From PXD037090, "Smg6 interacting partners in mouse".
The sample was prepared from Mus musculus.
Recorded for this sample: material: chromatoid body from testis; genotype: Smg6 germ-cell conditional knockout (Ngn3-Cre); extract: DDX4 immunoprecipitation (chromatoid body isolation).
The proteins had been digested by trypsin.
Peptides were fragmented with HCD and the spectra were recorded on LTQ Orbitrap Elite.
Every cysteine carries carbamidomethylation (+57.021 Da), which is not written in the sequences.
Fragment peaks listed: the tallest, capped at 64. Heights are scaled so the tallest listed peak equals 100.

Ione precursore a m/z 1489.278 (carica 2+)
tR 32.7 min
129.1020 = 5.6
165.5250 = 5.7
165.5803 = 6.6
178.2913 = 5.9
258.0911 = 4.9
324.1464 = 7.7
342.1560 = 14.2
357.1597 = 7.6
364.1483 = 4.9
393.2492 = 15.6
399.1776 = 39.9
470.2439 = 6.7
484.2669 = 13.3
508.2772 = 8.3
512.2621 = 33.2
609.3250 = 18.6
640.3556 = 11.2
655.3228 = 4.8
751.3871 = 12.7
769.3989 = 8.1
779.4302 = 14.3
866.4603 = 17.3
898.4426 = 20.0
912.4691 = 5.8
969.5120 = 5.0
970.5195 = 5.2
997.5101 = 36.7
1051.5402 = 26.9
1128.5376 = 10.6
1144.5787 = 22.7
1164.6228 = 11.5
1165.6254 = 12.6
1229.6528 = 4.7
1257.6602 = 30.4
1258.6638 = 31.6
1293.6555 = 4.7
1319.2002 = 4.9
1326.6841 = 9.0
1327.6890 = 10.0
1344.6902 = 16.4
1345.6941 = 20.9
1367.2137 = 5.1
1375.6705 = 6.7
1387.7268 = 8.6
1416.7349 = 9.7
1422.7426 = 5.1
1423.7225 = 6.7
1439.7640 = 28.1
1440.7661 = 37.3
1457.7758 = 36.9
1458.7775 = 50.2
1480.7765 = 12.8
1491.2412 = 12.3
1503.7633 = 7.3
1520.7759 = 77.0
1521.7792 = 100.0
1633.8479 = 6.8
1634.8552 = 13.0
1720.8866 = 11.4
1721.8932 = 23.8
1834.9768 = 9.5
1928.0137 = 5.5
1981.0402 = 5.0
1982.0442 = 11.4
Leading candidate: GFHGIKEEVFLSIPCVLGQSGITDFVK
P(correct): 99%
PTMs: only the fixed ones; Molecular formula: C137H213N33O39S; Intensity explained: 86%; Backbone bonds with an ion: 19 of 26; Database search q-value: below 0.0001; Order taken from the database: G1-H3, C15-V16, G18-Q19, G21-I22, F25-K27
Assignments:
129.1020 = 5.6 = y1-H2O
165.5250 = 5.7 = ?
165.5803 = 6.6 = ?
178.2913 = 5.9 = ?
258.0911 = 4.9 = int(PC)
324.1464 = 7.7 = b3-H2O
342.1560 = 14.2 = b3
357.1597 = 7.6 = int(PCV)
364.1483 = 4.9 = int(TDF)
393.2492 = 15.6 = y3
399.1776 = 39.9 = b4
470.2439 = 6.7 = int(IPCV)
484.2669 = 13.3 = a5
508.2772 = 8.3 = y4
512.2621 = 33.2 = b5
609.3250 = 18.6 = y5
640.3556 = 11.2 = b6
655.3228 = 4.8 = int(PCVLGQ)
751.3871 = 12.7 = b7-H2O
769.3989 = 8.1 = b7
779.4302 = 14.3 = y7
866.4603 = 17.3 = y8
898.4426 = 20.0 = b8
912.4691 = 5.8 = ?
969.5120 = 5.0 = a9
970.5195 = 5.2 = a9 isotope
997.5101 = 36.7 = b9
1051.5402 = 26.9 = y10
1128.5376 = 10.6 = ?
1144.5787 = 22.7 = b10
1164.6228 = 11.5 = y11
1165.6254 = 12.6 = y11 isotope
1229.6528 = 4.7 = ?
1257.6602 = 30.4 = b11
1258.6638 = 31.6 = b11 isotope
1293.6555 = 4.7 = ?
1319.2002 = 4.9 = ?
1326.6841 = 9.0 = b12-H2O
1327.6890 = 10.0 = b12-H2O isotope
1344.6902 = 16.4 = b12
1345.6941 = 20.9 = b12 isotope
1367.2137 = 5.1 = ?
1375.6705 = 6.7 = ?
1387.7268 = 8.6 = ?
1416.7349 = 9.7 = ?
1422.7426 = 5.1 = ?
1423.7225 = 6.7 = y13
1439.7640 = 28.1 = b13-H2O
1440.7661 = 37.3 = b13-H2O isotope
1457.7758 = 36.9 = b13
1458.7775 = 50.2 = b13 isotope
1480.7765 = 12.8 = precursor-NH3++
1491.2412 = 12.3 = ?
1503.7633 = 7.3 = ?
1520.7759 = 77.0 = y14
1521.7792 = 100.0 = y14 isotope
1633.8479 = 6.8 = y15
1634.8552 = 13.0 = y15 isotope
1720.8866 = 11.4 = y16
1721.8932 = 23.8 = ?
1834.9768 = 9.5 = ?
1928.0137 = 5.5 = ?
1981.0402 = 5.0 = y18
1982.0442 = 11.4 = y18 isotope